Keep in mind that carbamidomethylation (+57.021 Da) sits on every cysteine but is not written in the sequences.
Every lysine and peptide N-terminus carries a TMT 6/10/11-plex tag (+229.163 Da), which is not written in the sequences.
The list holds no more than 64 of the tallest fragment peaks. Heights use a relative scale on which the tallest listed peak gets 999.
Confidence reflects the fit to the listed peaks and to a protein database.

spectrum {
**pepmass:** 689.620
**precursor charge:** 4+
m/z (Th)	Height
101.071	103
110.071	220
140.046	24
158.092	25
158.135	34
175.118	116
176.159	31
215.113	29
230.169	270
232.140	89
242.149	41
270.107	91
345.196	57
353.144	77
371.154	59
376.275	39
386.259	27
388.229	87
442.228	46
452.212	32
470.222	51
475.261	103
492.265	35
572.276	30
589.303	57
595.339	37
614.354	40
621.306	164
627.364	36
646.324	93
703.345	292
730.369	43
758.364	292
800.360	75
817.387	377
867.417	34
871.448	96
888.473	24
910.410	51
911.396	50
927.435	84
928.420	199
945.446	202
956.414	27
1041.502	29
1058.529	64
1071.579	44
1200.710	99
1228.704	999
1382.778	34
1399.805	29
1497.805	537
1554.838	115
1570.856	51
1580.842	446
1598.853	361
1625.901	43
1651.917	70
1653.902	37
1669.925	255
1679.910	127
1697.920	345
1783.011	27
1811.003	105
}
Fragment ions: y1 +R (175.118), y2 +G (232.140), y4 +GV (388.229), y5 +S (475.261), y6 +N (589.303), y7 +G (646.324), y8 +G (703.345), y9 +N (817.387), y10 +Q (945.446), y11 +I (1058.529), b1 +D (345.196), b2 +F (492.265), b3 +E (621.306), b4 +H (758.364), b5 +L (871.448), b6 +K (1228.704), b8 +PG (1382.778), b9 +D (1497.805), b10 +T (1598.853), b11 +V (1697.920), b12 +I (1811.003), y1-17 (158.092), y2-17 (215.113), y6-17 (572.276), y9-17 (800.360), y10-18 (927.435), y10-17 (928.420), y11-17 (1041.502), b10-18 (1580.842), b11-18 (1679.910), a4 (730.369), a6 (1200.710), a10 (1570.856), a11 (1669.925), a12 (1783.011), internal IQ (242.149), internal PGD (270.107), internal PGDT (371.154), internal PGDTV (470.222), internal KPGD (627.364), Q immonium (101.071), H immonium (110.071), intact tag (230.169)
Potential peptides:
#1 DFEHLKPGDTVIQNGGNSGVGR [secure, 99%]
Formula: C113[13C]8H193N33[15N]2O38; Calculated mass: 2754.4455 Da; Intensity explained: 88%; Protein match: Enoyl-[acyl-carrier-protein] reductase, mitochondrial (NEMVEDRAFT_v1g228294, A7RLW5); Residues: 131-152

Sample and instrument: Sample source (organism): Nematostella vectensis. Experimental condition: material: decellularized mesoglea (extracellular matrix). Protease used: trypsin. MS used: Q Exactive.